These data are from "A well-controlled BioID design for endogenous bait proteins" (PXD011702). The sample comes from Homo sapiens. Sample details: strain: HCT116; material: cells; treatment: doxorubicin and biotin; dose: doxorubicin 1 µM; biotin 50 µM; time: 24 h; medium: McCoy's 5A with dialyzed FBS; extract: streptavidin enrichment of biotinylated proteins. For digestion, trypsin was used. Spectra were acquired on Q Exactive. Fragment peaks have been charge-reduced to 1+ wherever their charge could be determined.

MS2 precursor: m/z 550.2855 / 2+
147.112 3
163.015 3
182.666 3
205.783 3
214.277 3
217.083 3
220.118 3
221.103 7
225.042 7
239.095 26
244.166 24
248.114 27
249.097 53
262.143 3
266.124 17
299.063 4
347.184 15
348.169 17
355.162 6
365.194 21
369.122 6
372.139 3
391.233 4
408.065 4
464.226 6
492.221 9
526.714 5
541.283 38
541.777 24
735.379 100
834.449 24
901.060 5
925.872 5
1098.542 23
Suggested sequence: QHVPEQHPK
Probability correct: 0.98
Molecular formula: C48H74N16O14
Calculated mass: 1098.5570 Da
Precursor error: -0.5 ppm
Species: Homo sapiens
Neutral mass: 1098.556 Da
Labelled peaks: 147.11 [y1] | 244.17 [y2] | 735.38 [y6] | 834.45 [y7] | 266.12 [b2] | 365.19 [b3] | 248.11 [b2-H2O] | 249.10 [b2-NH3] | 347.18 [b3-H2O] | 348.17 [b3-NH3] | 541.28 [parent-H2O^2] | 541.78 [parent-NH3^2] | 355.16 [internal PEQ] | 492.22 [internal PEQH]